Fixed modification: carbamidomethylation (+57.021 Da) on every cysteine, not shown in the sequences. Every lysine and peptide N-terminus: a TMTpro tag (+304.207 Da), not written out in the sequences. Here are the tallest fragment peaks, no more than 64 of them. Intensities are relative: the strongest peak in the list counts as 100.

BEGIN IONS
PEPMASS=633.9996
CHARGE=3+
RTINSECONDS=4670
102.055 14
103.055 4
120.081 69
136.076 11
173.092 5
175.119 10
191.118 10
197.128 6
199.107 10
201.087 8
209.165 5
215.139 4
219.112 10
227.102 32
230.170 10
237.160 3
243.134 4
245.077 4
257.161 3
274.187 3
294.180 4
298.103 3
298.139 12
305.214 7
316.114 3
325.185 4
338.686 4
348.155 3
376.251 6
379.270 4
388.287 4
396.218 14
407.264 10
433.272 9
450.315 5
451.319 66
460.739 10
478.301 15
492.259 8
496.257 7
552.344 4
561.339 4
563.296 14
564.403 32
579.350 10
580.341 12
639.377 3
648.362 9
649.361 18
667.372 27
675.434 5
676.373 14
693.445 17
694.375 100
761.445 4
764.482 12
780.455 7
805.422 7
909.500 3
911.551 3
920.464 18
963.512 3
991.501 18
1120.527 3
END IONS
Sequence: AGFSIEADELASMVR
Confidence: 0.99
Mods: only the fixed ones
Formula: C76[13C]7H135N19[15N]2O27S
Calculated mass: 1898.9733 Da
Error: +2.0 ppm
Share of listed intensity explained: 32%
Bond coverage: 12 of 14
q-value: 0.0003
Labelled peaks: 120.08: imm. F; 667.37: b4; 649.36: b4-H2O; 102.06: imm. E; 676.37: y6; 563.30: y5; 580.34: b3; 175.12: y1; 433.27: b2; 492.26: y4; 305.21: intact tag; 805.42: y7; 780.46: b5; 376.25: b1; 552.34: a3; 1120.53: y10; 909.50: b6; 274.19: y2; 257.16: y2-NH3; 639.38: a4; 316.11: internal EAD; 298.10: internal EAD-H2O

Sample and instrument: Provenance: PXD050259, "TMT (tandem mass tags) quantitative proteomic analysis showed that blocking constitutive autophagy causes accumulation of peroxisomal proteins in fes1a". Taxonomy: Arabidopsis thaliana. The sample: material: seedlings; medium: MS solid medium. Proteolysis: trypsin. Setup: Q Exactive HF, HCD.